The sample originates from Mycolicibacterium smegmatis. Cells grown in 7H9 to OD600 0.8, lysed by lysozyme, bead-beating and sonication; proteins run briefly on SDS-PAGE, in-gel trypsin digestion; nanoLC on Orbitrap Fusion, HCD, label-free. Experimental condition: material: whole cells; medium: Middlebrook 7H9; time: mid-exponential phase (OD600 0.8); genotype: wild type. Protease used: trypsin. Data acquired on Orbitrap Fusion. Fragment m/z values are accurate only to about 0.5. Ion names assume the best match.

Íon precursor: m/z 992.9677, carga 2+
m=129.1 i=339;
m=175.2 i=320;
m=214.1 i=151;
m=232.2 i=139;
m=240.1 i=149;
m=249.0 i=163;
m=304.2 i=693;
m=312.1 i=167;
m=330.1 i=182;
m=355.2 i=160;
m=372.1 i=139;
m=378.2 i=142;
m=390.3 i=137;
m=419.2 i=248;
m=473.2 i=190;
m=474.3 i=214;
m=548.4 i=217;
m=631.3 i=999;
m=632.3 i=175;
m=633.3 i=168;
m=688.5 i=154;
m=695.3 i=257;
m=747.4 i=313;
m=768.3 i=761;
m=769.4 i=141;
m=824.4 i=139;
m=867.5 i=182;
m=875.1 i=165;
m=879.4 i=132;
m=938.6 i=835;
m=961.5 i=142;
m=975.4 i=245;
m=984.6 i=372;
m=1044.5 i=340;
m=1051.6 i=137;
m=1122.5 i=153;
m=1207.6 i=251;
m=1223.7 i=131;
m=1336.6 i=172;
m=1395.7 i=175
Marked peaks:
| m/z | ion |
|---|---|
| 175.2 | y1 |
| 304.2 | y2 |
| 419.2 | y3 |
| 631.3 | y5 |
| 768.3 | y6 |
| 867.5 | y7 |
| 938.6 | y8 |
| 1051.6 | y9 |
| 1122.5 | y10 |
| 1223.7 | y11 |
| 1395.7 | y13 |
| 879.4 | y16^2 |
| 330.1 | b3 |
| 312.1 | b3-H2O |
| 632.3 | y5 isotope |
| 769.4 | y6 isotope |
Likeliest peptide: VETM[Oxidation]LGDTAIAVHPDDER [secure]
Calculated monoisotopic mass: 1983.9208 Da
Mass error: +0.0 ppm
Protein match: Valine--tRNA ligase (valS, I7G5N8)
Position in protein: 229-246
Protein's organism: Mycolicibacterium smegmatis
Observed mass: 1983.921 Da
Order taken from the database: V1-E2, M4-L5, G6-D7, P14-D15